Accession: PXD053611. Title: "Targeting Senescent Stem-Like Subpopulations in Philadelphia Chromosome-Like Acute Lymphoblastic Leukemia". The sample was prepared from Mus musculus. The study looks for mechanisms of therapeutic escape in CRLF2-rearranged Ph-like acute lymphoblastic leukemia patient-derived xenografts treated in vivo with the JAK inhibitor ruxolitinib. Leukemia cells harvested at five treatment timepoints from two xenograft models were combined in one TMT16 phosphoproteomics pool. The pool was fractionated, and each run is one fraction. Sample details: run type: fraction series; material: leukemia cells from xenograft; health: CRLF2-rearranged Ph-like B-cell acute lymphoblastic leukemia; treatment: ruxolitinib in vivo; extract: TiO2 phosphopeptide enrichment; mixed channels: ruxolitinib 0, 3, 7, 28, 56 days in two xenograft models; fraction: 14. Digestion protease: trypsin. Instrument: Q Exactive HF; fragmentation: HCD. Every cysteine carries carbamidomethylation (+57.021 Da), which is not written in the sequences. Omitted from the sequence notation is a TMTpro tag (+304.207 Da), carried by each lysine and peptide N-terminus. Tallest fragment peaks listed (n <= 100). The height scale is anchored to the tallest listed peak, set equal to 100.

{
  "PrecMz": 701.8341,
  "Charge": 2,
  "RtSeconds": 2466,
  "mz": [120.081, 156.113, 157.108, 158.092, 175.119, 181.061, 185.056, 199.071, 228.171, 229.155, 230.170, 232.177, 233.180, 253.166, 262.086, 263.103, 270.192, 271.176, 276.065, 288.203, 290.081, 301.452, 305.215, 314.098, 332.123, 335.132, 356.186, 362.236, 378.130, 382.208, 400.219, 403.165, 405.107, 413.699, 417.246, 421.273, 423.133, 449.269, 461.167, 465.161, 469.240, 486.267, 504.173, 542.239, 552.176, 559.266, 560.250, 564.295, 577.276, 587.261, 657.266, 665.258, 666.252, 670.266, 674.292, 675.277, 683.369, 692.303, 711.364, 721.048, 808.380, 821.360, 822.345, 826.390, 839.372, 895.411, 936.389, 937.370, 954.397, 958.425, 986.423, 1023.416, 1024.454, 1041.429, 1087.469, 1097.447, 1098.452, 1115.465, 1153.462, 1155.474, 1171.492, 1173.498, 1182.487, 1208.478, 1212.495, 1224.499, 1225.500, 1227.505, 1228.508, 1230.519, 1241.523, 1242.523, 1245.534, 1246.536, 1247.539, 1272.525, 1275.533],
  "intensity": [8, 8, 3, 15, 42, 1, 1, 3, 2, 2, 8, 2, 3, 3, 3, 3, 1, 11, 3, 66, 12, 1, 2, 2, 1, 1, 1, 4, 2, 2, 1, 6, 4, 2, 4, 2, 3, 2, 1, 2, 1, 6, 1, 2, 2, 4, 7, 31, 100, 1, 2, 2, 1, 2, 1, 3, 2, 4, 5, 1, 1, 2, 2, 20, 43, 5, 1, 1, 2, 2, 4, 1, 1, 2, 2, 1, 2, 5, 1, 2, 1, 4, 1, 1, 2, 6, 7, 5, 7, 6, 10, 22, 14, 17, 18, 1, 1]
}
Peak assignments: 175.119 is y1; 288.203 is y2; 417.246 is y3; 577.276 is y4; 692.303 is y5; 839.372 is y6; 954.397 is y7; 1041.429 is y8; 362.236 is b1; 449.269 is b2; 564.295 is b3; 711.364 is b4; 826.390 is b5; 986.423 is b6; 1115.465 is b7; 157.108 is y1-H2O; 158.092 is y1-NH3; 270.192 is y2-H2O; 271.176 is y2-NH3; 400.219 is y3-NH3; 559.266 is y4-H2O; 560.250 is y4-NH3; 674.292 is y5-H2O; 675.277 is y5-NH3; 821.360 is y6-H2O; 822.345 is y6-NH3; 936.389 is y7-H2O; 937.370 is y7-NH3; 1023.416 is y8-H2O; 808.380 is b5-H2O; 1097.447 is b7-H2O; 421.273 is a2; 683.369 is a4; 958.425 is a6; 1087.469 is a7; 262.086 is internal CE-CO; 263.103 is internal DF; 276.065 is internal DC; 290.081 is internal CE; 378.130 is internal DFD; 403.165 is internal CEL; 405.107 is internal DCE; 423.133 is internal FDC; 465.161 is internal SDFD; 552.176 is internal FDCE; 120.081 is imm F; 305.215 is cleaved tag; 1098.452 is b7-H2O iso1
Top hit: GSDFDCELR
Estimated confidence: near certain
Also possible: none in contention
Modified residues: only the fixed ones | Elemental formula: C52[13C]7H92N14[15N]2O21S | Monoisotopic mass: 1401.6519 Da | Precursor mass error: +1.2 ppm | Backbone bonds with an ion: 8 of 8 | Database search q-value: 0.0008 | Protein: Heterogeneous nuclear ribonucleoprotein K (Hnrnpk, P61979) | Residues: 140-148 | Measured neutral mass: 1401.654 Da